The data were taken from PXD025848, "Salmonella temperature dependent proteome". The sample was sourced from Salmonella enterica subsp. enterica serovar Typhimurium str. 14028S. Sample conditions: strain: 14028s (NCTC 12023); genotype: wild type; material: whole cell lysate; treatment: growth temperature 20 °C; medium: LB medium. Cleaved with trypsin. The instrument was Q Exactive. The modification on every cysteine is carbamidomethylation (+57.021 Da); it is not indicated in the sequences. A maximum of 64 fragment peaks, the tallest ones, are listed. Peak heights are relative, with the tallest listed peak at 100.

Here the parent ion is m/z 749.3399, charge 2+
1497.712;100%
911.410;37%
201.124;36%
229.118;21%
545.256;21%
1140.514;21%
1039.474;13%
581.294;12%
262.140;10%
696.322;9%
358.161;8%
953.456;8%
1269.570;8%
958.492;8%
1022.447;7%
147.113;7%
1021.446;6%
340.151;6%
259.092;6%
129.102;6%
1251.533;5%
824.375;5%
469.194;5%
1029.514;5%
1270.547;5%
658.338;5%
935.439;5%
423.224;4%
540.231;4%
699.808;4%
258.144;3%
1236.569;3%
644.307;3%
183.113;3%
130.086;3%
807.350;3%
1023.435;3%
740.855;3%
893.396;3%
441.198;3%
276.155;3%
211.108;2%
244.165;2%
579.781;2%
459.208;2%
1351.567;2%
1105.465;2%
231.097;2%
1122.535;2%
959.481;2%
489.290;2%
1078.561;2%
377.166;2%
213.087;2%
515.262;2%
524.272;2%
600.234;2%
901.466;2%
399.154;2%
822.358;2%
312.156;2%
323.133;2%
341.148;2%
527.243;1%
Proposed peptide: DLETQSQDGTFEK - 99%
Modified residues: none | Elemental formula: C62H96N16O27 | Calculated monoisotopic mass: 1496.6631 Da | Error: +1.4 ppm | Share of listed intensity explained: 49% | Bonds covered: 11 of 12 | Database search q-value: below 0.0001 | Measured neutral mass: 1496.665 Da
Annotation: 147.113 y1 | 276.155 y2 | 423.224 y3 | 524.272 y4 | 581.294 y5 | 696.322 y6 | 824.375 y7 | 911.410 y8 | 1039.474 y9 | 1140.514 y10 | 1269.570 y11 | 229.118 b2 | 358.161 b3 | 459.208 b4 | 1351.567 b12 | 129.102 y1-H2O | 130.086 y1-NH3 | 258.144 y2-H2O | 807.350 y7-NH3 | 893.396 y8-H2O | 1022.447 y9-NH3 | 211.108 b2-H2O | 340.151 b3-H2O | 441.198 b4-H2O | 201.124 a2 | 213.087 internal-ET-H2O | 231.097 internal-ET